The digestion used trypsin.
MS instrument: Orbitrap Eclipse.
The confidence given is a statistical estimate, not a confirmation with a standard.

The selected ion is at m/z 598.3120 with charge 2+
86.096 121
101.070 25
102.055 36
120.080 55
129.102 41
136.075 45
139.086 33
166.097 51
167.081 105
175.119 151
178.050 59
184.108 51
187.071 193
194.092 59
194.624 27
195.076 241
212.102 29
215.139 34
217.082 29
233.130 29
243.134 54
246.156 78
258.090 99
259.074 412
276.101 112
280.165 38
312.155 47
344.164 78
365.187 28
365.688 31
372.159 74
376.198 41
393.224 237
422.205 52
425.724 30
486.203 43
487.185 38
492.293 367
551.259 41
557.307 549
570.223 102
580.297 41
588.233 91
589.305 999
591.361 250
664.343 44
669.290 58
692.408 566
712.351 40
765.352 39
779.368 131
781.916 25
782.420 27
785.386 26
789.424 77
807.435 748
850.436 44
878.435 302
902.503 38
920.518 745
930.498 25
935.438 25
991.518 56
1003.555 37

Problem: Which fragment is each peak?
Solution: y1 175.119, y2 246.156, y3 393.224, y4 492.293, y5 591.361, y6 692.408, y7 807.435, y8 920.518, b2 276.101, y3-NH3 376.198, y7-H2O 789.424, y8-H2O 902.503, y9-CH4SO 1003.555, b2-CH4SO 212.102, b2-H2O 258.090, b2-NH3 259.074, b3-NH3 372.159, b4-H2O 486.203, b4-NH3 487.185, b5-NH3 588.233, b7-H2O 785.386, a1 101.070, precursor-H2O 2+ 589.305, int. DT 217.082, Imm-L/I 86.096, Imm-F 120.080

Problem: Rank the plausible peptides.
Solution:
1) QM(+15.99)IDTVVFAR (99%)

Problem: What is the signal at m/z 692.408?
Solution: The signal at m/z 692.408 corresponds to y6, namely the last 6 residues (TVVFAR), charge 1+.